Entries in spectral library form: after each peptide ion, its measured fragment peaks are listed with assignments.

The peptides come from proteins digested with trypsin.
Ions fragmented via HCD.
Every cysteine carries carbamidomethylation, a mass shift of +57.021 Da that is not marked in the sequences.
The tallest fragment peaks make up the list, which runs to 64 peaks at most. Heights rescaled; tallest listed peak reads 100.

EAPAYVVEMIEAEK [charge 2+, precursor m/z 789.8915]
mz=141.102 int=31 (int(AP-CO)), mz=147.113 int=16 (y1), mz=155.081 int=5, mz=159.091 int=8, mz=169.097 int=68 (int(AP)), mz=173.092 int=11 (a2), mz=173.128 int=9, mz=183.076 int=4 (b2-H2O), mz=185.165 int=15, mz=186.124 int=5
mz=201.087 int=10 (b2), mz=201.124 int=8 (int(VE-CO)), mz=213.159 int=13, mz=217.137 int=9, mz=229.117 int=4 (int(VE)), mz=234.123 int=5, mz=235.144 int=11, mz=240.135 int=8 (int(APA)), mz=258.145 int=11 (y2-H2O), mz=276.156 int=10 (y2)
mz=280.129 int=25 (b3-H2O), mz=298.139 int=11 (b3), mz=304.165 int=10, mz=323.172 int=4, mz=327.202 int=14, mz=332.160 int=53 (int(PAY)), mz=347.192 int=20 (y3), mz=351.166 int=28 (b4-H2O), mz=360.159 int=7 (int(VEM)), mz=403.233 int=24
mz=431.228 int=29 (int(PAYV)), mz=458.227 int=8 (y4-H2O), mz=476.233 int=25 (y4), mz=486.232 int=4, mz=514.226 int=18 (b5-H2O), mz=530.298 int=13 (int(PAYVV)), mz=532.242 int=9 (b5), mz=574.253 int=4, mz=589.320 int=13 (y5), mz=606.270 int=18
mz=673.325 int=4, mz=689.849 int=11 (y12^2), mz=690.354 int=13 (y12^2+i), mz=705.340 int=15, mz=706.358 int=8, mz=720.358 int=23 (y6), mz=804.405 int=9, mz=819.445 int=5, mz=831.388 int=9 (y7-H2O), mz=849.401 int=43 (y7)
mz=918.438 int=15, mz=948.470 int=100 (y8), mz=984.414 int=12, mz=1047.536 int=63 (y9), mz=1097.491 int=10, mz=1098.514 int=4, mz=1104.531 int=17, mz=1196.568 int=8, mz=1210.601 int=46 (y10), mz=1281.641 int=24 (y11)
mz=1297.611 int=9, mz=1365.655 int=9, mz=1366.646 int=10, mz=1378.698 int=11 (y12)
ID confidence: 0.99